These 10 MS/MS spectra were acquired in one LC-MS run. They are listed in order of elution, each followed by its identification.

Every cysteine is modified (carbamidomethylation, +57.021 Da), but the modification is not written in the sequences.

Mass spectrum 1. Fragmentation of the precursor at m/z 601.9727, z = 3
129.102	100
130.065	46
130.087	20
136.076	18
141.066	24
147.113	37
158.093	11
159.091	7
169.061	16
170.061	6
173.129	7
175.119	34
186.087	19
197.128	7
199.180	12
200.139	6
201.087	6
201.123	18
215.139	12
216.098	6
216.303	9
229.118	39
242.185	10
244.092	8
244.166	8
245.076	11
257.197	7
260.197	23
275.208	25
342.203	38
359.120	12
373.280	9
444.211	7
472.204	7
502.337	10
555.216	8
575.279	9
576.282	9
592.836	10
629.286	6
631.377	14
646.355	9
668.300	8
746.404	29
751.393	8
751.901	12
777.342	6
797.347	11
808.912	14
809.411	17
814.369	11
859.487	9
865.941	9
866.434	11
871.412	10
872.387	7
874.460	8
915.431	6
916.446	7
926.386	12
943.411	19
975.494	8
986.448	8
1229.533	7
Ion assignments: 147.113 = y1; 275.208 = y2; 502.337 = y4; 631.377 = y5; 746.404 = y6; 859.487 = y7; 751.393 = y12(2+); 808.912 = y13(2+); 186.087 = b2; 814.369 = b7; 943.411 = b8; 129.102 = y1-18; 130.087 = y1-17; 257.197 = y2-18; 169.061 = b2-17; 555.216 = b5-17; 668.300 = b6-17; 797.347 = b7-17; 926.386 = b8-17; 158.093 = a2; 359.120 = internal DEN; 472.204 = internal LDEN; 751.901 = y12(2+) M+1; 809.411 = y13(2+) M+1
Candidates:
1. ANDDRLEELDENIKK isolated at M+2 | almost certain, 99%
Modifications: none
Formula: C74H124N22O30
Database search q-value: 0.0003
Neutral mass: 1802.896 Da (M+2 peak)

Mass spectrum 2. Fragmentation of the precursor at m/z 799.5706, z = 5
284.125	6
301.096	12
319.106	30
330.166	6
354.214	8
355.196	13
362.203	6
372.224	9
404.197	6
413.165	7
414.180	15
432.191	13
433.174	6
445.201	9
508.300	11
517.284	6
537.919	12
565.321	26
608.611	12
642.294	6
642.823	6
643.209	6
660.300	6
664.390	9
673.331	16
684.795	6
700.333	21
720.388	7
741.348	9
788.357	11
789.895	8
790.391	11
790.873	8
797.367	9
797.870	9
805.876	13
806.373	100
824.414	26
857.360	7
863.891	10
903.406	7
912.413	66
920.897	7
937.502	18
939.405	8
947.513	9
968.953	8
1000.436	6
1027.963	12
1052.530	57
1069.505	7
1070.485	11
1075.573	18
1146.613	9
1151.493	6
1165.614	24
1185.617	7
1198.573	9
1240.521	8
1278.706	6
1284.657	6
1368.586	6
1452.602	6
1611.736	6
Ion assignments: 372.224 = y3; 673.331 = y5; 788.357 = y6; 1000.436 = y8; 642.823 = y10(2+); 700.333 = y11(2+); 1611.736 = y13; 806.373 = y13(2+); 537.919 = y13(3+); 863.891 = y14(2+); 912.413 = y15(2+); 608.611 = y15(3+); 968.953 = y16(2+); 330.166 = b3; 857.360 = b8; 1027.963 = b18(2+); 354.214 = y3-18; 355.196 = y3-17; 903.406 = y15-18(2+); 284.125 = internal PDA; 413.165 = internal PDAE
Candidates:
1. TIDDPDAEKPKDWVDEAEIPDPDDRKPDDWDQPK isolated at M+3 | highly likely, 90%
Modifications: none
Formula: C173H256N44O65
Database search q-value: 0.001
Neutral mass: 3992.817 Da (M+3 peak)

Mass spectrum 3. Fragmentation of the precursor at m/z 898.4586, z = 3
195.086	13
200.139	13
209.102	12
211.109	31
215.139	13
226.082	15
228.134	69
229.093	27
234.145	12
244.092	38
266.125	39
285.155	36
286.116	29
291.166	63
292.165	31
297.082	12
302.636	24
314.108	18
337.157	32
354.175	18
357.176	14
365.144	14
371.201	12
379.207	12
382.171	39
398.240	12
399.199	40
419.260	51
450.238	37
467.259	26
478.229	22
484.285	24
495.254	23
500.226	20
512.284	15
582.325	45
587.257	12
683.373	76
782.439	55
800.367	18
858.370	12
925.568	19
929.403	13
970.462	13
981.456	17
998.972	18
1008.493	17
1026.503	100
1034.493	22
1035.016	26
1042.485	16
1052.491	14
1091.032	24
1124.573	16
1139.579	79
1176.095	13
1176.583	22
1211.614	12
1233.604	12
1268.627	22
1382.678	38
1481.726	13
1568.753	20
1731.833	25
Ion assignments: 234.145 = y2; 291.166 = y3; 419.260 = y4; 582.325 = y5; 683.373 = y6; 782.439 = y7; 1026.503 = y9; 1139.579 = y10; 1268.627 = y11; 1382.678 = y12; 1481.726 = y13; 1568.753 = y14; 1731.833 = y15; 970.462 = y17(2+); 998.972 = y18(2+); 1034.493 = y19(2+); 1091.032 = y20(2+); 1176.095 = y22(2+); 228.134 = b2; 399.199 = b4; 512.284 = b5; 1124.573 = b11; 1211.614 = b12; 1008.493 = y9-18; 211.109 = b2-17; 382.171 = b4-17; 495.254 = b5-17; 200.139 = a2; 371.201 = a4; 484.285 = a5; 195.086 = internal GH; 209.102 = internal HA; 226.082 = internal NE-18; 229.093 = internal NN; 244.092 = internal NE; 266.125 = internal AGH; 285.155 = internal NGL; 286.116 = internal NNG; 292.165 = internal YK; 357.176 = internal NEL; 379.207 = internal IAGH; 398.240 = internal NGLI
Candidates:
1. LNNGLIAGHAYSVNELEDVTYKGSK isolated at M+1 | almost certain, 99%
Modifications: none
Formula: C118H186N32O40
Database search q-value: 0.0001
Neutral mass: 2692.354 Da (M+1 peak)

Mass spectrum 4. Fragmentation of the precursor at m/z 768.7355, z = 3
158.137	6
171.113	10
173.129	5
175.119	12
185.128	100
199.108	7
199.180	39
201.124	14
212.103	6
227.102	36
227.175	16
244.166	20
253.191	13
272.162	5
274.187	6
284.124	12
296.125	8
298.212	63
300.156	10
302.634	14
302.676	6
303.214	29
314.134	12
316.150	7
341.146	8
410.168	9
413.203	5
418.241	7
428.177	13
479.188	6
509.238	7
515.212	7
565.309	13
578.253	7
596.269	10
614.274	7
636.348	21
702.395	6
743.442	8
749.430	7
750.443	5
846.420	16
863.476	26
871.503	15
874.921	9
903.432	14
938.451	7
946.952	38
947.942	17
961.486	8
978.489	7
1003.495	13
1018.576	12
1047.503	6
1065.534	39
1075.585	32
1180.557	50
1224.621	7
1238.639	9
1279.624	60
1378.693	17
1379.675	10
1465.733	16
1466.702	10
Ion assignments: 303.214 = y2; 418.241 = y3; 565.309 = y4; 636.348 = y5; 749.430 = y6; 863.476 = y7; 978.489 = y8; 1065.534 = y9; 1180.557 = y10; 1279.624 = y11; 1378.693 = y12; 1465.733 = y13; 846.420 = y15(2+); 874.921 = y16(2+); 903.432 = y17(2+); 946.952 = y18(2+); 1003.495 = y19(2+); 185.128 = b2; 298.212 = b3; 961.486 = y8-17; 938.451 = y18-17(2+); 173.129 = internal IS-28; 199.108 = internal PE-28; 199.180 = internal II-28; 201.124 = internal IS; 212.103 = internal GGP; 227.102 = internal PE; 227.175 = internal II; 284.124 = internal GPE; 296.125 = internal PES-18; 314.134 = internal PES; 316.150 = internal ESV; 341.146 = internal GGPE; 413.203 = internal PESV
Candidates:
1. AIIISGGPESVVDSDNLAFDRK isolated at M+1 | almost certain, 99%
Modifications: none
Formula: C100H163N27O35
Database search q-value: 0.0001
Neutral mass: 2303.185 Da (M+1 peak)

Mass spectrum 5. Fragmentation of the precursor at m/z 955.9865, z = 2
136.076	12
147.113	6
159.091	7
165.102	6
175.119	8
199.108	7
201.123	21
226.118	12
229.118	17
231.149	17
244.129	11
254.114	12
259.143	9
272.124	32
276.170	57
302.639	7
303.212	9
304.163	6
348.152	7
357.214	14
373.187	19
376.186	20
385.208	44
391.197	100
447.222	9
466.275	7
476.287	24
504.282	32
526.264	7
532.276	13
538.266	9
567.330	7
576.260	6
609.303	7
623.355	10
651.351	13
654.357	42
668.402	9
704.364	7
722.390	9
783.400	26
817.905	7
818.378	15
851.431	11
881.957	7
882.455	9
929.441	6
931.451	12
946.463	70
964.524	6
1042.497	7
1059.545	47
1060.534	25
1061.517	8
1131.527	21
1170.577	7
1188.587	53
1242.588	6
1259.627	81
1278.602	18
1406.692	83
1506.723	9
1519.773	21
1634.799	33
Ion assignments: 147.113 = y1; 303.212 = y2; 466.275 = y3; 567.330 = y4; 654.357 = y5; 783.400 = y6; 946.463 = y7; 1059.545 = y8; 1188.587 = y9; 1259.627 = y10; 1406.692 = y11; 1519.773 = y12; 1634.799 = y13; 817.905 = y13(2+); 881.957 = y14(2+); 276.170 = b2; 391.197 = b3; 504.282 = b4; 651.351 = b5; 722.390 = b6; 851.431 = b7; 964.524 = b8; 929.441 = y7-17; 1170.577 = y9-18; 1242.588 = y10-17; 259.143 = b2-17; 373.187 = b3-18; 476.287 = a4; 623.355 = a5; 201.123 = internal DI-28; 229.118 = internal DI; 244.129 = internal KD; 348.152 = internal FAE; 357.214 = internal KDI; 376.186 = internal DIF; 447.222 = internal DIFA; 136.076 = Imm-Y; 882.455 = y14(2+) M+1
Candidates:
1. FKDIFAEIYESTYRK isolated at M+1 | almost certain, 99%
Modifications: none
Formula: C90H132N20O26
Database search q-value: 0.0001
Neutral mass: 1909.958 Da (M+1 peak)

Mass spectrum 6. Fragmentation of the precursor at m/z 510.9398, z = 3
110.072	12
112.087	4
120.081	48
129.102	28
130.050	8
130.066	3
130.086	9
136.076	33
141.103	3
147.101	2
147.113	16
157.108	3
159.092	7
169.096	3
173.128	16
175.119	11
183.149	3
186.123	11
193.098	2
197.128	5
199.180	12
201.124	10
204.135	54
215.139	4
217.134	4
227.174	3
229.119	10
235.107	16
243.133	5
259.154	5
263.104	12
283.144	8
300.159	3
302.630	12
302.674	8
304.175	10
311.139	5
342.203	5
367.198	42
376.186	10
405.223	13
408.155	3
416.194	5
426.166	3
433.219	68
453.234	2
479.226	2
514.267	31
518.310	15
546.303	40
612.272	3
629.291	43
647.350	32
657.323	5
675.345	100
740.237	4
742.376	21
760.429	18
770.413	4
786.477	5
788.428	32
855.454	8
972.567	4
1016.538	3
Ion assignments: 147.113 = y1; 204.135 = y2; 367.198 = y3; 514.267 = y4; 629.291 = y5; 742.376 = y6; 855.454 = y7; 304.175 = b2; 433.219 = b3; 546.303 = b4; 675.345 = b5; 788.428 = b6; 1016.538 = b8; 129.102 = y1-18; 130.086 = y1-17; 186.123 = y2-18; 612.272 = y5-17; 416.194 = b3-17; 770.413 = b6-18; 405.223 = a3; 518.310 = a4; 647.350 = a5; 760.429 = a6; 199.180 = internal LL-28; 201.124 = internal LD-28; 215.139 = internal EI-28; 227.174 = internal LL; 229.119 = internal LD; 235.107 = internal DF-28; 243.133 = internal EI; 263.104 = internal DF; 283.144 = internal FY-28; 311.139 = internal FY; 342.203 = internal LLD; 376.186 = internal LDF; 426.166 = internal DFY; 112.087 = Imm-R-17; 120.081 = Imm-F; 136.076 = Imm-Y
Candidates:
1. RFEIELLDFYGK isolated at M+1 | almost certain, 99%
Modifications: none
Formula: C73H108N16O20
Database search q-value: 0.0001
Neutral mass: 1529.798 Da (M+1 peak)

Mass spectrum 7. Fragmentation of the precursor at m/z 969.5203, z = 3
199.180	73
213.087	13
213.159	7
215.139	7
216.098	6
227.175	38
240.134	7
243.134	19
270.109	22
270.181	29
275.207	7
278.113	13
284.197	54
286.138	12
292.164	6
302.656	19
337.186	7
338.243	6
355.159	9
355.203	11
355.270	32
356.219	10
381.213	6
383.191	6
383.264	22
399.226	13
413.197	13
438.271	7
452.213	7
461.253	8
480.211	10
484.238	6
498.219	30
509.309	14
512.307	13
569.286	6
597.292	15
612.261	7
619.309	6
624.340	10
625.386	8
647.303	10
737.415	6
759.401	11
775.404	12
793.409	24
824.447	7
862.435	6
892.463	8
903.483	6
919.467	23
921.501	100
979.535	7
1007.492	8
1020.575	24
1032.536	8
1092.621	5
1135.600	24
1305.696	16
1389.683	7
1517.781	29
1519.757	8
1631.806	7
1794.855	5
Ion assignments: 275.207 = y2; 438.271 = y3; 509.309 = y4; 624.340 = y5; 737.415 = y6; 824.447 = y7; 921.501 = y8; 461.253 = y8(2+); 1020.575 = y9; 1135.600 = y10; 1305.696 = y12; 1517.781 = y14; 759.401 = y14(2+); 1631.806 = y15; 1794.855 = y16; 227.175 = b2; 284.197 = b3; 383.264 = b4; 625.386 = b6; 903.483 = y8-18; 979.535 = b10-18; 1092.621 = b11-18; 199.180 = a2; 355.270 = a4; 213.087 = internal PD; 213.159 = internal VL; 215.139 = internal LE-28; 243.134 = internal LE; 270.109 = internal PDG; 270.181 = internal IGV; 278.113 = internal YN; 286.138 = internal LDG; 292.164 = internal YK; 356.219 = internal LEL; 383.191 = internal PDGI; 399.226 = internal GVLE; 484.238 = internal PSLDA; 498.219 = internal PDGID; 647.303 = internal PSLDAY
Candidates:
1. LIGVLELDGSIYNPDGIDVPSLDAYKK isolated at M+2 | highly likely, 90%
Modifications: none
Formula: C132H210N30O43
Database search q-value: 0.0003
Neutral mass: 2905.539 Da (M+2 peak)

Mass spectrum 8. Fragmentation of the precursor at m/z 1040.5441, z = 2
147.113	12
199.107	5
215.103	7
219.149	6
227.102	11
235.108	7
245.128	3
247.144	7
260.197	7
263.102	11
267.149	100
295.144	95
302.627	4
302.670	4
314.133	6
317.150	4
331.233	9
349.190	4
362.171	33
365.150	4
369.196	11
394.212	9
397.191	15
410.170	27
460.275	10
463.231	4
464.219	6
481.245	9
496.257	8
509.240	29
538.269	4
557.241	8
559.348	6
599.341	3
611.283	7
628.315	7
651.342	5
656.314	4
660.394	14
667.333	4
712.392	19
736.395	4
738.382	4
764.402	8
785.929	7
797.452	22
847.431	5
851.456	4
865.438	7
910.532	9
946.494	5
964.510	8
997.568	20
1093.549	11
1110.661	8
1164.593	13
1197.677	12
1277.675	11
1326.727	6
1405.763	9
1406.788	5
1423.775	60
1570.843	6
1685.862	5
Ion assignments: 147.113 = y1; 260.197 = y2; 331.233 = y3; 460.275 = y4; 559.348 = y5; 660.394 = y6; 797.452 = y7; 910.532 = y8; 997.568 = y9; 1110.661 = y10; 1197.677 = y11; 599.341 = y11(2+); 1326.727 = y12; 1423.775 = y13; 712.392 = y13(2+); 1570.843 = y14; 785.929 = y14(2+); 1685.862 = y15; 295.144 = b2; 394.212 = b3; 509.240 = b4; 656.314 = b5; 1405.763 = y13-18; 267.149 = a2; 481.245 = a4; 628.315 = a5; 199.107 = internal PE-28; 215.103 = internal VD; 219.149 = internal FV-28; 227.102 = internal PE; 235.108 = internal DF-28; 245.128 = internal FP; 247.144 = internal FV; 263.102 = internal DF; 314.133 = internal PES; 362.171 = internal FVD
Candidates:
1. FFVDFPESLSLHTVEALK isolated at M+1 | almost certain, 99%
Modifications: none
Formula: C99H147N21O28
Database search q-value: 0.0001
Neutral mass: 2079.074 Da (M+1 peak)

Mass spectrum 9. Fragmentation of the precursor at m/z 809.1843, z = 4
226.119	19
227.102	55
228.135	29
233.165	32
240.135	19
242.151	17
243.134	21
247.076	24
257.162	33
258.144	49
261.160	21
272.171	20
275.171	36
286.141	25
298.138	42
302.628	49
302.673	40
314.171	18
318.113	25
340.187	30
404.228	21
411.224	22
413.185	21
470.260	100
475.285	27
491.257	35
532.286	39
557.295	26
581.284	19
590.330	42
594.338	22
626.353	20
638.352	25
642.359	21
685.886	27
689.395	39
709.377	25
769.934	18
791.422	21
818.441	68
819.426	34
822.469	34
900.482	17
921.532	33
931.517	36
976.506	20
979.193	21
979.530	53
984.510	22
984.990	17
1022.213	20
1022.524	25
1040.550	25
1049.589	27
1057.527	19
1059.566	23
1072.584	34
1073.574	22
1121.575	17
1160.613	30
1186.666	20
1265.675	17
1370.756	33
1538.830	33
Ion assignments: 275.171 = y2; 475.285 = y4; 638.352 = y5; 709.377 = y6; 822.469 = y7; 921.532 = y8; 1049.589 = y9; 1186.666 = y10; 984.510 = y17(2+); 979.193 = y25(3+); 1022.213 = y26(3+); 298.138 = b3; 411.224 = b4; 257.162 = y2-18; 258.144 = y2-17; 818.441 = y14-17(2+); 1022.524 = b9-17; 340.187 = internal PEL; 979.530 = y25(3+) M+1
Candidates:
1. APELLFRPDLIGEEYFGVHQVLAYSIQK isolated at M+1 | highly likely, 90%
Modifications: none
Formula: C152H230N36O42
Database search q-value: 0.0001
Neutral mass: 3232.708 Da (M+1 peak)

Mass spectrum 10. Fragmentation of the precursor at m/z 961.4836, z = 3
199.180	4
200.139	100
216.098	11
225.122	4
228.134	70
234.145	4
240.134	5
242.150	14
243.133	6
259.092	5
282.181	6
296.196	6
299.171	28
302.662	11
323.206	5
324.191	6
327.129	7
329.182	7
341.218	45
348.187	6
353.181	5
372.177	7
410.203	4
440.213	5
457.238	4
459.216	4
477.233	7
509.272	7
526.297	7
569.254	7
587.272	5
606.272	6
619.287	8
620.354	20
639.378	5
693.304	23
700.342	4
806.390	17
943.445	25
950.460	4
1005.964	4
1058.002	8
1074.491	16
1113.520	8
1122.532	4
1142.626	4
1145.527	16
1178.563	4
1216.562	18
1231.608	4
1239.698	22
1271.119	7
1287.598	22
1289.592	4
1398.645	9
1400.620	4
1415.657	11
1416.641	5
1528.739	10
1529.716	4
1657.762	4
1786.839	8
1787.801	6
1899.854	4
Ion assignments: 234.145 = y2; 348.187 = y3; 477.233 = y4; 606.272 = y5; 693.304 = y6; 806.390 = y7; 943.445 = y8; 1074.491 = y9; 1145.527 = y10; 1216.562 = y11; 1287.598 = y12; 1415.657 = y13; 1528.739 = y14; 1786.839 = y16; 950.460 = y17(2+); 1058.002 = y19(2+); 1178.563 = y21(2+); 1271.119 = y23(2+); 228.134 = b2; 341.218 = b3; 526.297 = b5; 639.378 = b6; 459.216 = y4-18; 1398.645 = y13-17; 1005.964 = y18-17(2+); 1113.520 = y20-17(2+); 323.206 = b3-18; 324.191 = b3-17; 509.272 = b5-17; 200.139 = a2; 216.098 = internal QS; 225.122 = internal IE-18; 242.150 = internal QL; 243.133 = internal IE; 259.092 = internal EE; 299.171 = internal IGQ; 329.182 = internal LQS; 372.177 = internal IEE; 457.238 = internal QLQS
Candidates:
1. NLIGQLQSQIEELQAAAMHLSEENSK isolated at M+1 | almost certain, 99%
Modifications: none
Formula: C121H201N35O44S
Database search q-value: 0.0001
Neutral mass: 2881.429 Da (M+1 peak)

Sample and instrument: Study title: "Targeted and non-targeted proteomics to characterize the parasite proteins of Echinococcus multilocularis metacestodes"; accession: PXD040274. Sample origin: Echinococcus multilocularis. Conditions of this sample: material: metacestode vesicle tissue; method: nanoLC C18, Q Exactive, data-dependent label-free. Digest: trypsin. These are HCD spectra.